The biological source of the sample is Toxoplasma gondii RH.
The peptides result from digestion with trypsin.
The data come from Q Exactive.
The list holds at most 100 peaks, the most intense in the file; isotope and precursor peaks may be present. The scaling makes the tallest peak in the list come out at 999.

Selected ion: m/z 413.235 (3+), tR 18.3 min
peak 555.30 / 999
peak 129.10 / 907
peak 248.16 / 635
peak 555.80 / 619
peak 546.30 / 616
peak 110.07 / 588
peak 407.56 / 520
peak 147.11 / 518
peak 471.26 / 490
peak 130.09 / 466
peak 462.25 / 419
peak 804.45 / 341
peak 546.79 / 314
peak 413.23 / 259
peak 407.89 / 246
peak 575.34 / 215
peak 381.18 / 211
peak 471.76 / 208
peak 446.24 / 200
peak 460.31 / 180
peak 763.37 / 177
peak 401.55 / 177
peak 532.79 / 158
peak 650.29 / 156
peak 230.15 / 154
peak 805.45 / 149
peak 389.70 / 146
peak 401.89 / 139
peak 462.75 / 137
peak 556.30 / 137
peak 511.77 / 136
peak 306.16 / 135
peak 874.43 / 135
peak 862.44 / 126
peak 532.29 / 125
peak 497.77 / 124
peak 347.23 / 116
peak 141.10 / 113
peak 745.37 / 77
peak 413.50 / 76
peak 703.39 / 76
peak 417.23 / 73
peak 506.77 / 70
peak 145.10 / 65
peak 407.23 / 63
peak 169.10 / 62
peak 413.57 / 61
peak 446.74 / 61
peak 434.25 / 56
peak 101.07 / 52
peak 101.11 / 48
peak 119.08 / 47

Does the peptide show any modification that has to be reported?
None to report.

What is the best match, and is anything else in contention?
#1 KPAHTQDLVTK	99%

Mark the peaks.
101.07: imm. Q, 101.11: a1, 110.07: imm. H, 129.10: y1-H2O, 130.09: y1-NH3, 141.10: int. PA-CO, 147.11: y1, 169.10: int. PA, 230.15: y2-H2O, 248.16: y2, 306.16: int. PAH, 347.23: y3, 381.18: b7-NH3++, 389.70: b7++, 407.23: p-H2O+++, 407.56: p-NH3+++, 407.89: p-NH3+++ iso1, 417.23: b4-NH3, 434.25: b4, 446.24: b8++, 446.74: b8++ iso1, 460.31: y4, 462.25: y8-H2O++, 462.75: y8-H2O++ iso1, 471.26: y8++, 471.76: y8++ iso1, 497.77: y9-H2O++, 506.77: y9++, 546.30: b10++, 555.30: y10++, 555.80: y10++ iso1, 556.30: y10++ iso2, 575.34: y5, 650.29: int. PAHTQD, 703.39: y6, 804.45: y7, 805.45: y7 iso1, 874.43: b8-NH3

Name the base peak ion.
The ion at m/z 555.30 is y10++, corresponding to the last 10 residues (PAHTQDLVTK), charge 2+.

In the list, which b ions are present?
b4, b7, b8 and b10.

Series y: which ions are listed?
y1, y2, y3, y4, y5, y6, y7, y8, y9 and y10.

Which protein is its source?
AP complex subunit beta (TGRH88_030300, A0A7J6K8R4), residues 497 to 507.